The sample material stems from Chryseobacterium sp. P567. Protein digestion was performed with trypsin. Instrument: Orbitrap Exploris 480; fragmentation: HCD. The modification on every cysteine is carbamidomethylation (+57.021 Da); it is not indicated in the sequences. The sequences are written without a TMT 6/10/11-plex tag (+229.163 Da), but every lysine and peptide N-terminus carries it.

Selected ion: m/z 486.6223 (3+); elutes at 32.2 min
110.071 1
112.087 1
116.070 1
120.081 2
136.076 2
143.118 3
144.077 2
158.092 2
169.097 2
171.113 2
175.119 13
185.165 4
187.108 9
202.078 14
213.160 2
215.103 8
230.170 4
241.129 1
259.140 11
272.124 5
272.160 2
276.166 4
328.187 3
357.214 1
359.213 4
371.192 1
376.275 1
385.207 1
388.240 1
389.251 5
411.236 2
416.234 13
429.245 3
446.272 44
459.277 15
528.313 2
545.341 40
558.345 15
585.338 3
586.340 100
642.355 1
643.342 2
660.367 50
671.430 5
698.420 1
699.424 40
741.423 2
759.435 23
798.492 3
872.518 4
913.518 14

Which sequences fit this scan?
EGAVIVDVGITR (secure)

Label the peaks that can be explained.
- b4, 586.340
- y6, 660.367
- y4, 446.272
- y5, 545.341
- b5, 699.424
- y7, 759.435
- a3, 459.277
- a4, 558.345
- b7, 913.518
- b2, 416.234
- y1, 175.119
- y2-NH3, 259.140
- int(VD-CO), 187.108
- int(VD), 215.103
- y3, 389.251
- a5, 671.430
- int(DVG), 272.124
- y2, 276.166
- int(VI-CO), 185.165
- y8, 872.518
- b1, 359.213
- cleaved tag, 230.170
- int(IVD), 328.187
- int(AV-CO), 143.118
- y4-NH3, 429.245
- b6, 798.492
- int(VI), 213.160
- y1-NH3, 158.092
- y6-NH3, 643.342
- y5-NH3, 528.313
- y7-H2O, 741.423
- int(GIT), 272.160
- int(AV), 171.113
- a2, 388.240
- y6-H2O, 642.355
- imm(R-NH3), 112.087
- int(DVGI), 385.207
- int(VDVG), 371.192

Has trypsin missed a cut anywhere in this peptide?
No site was missed.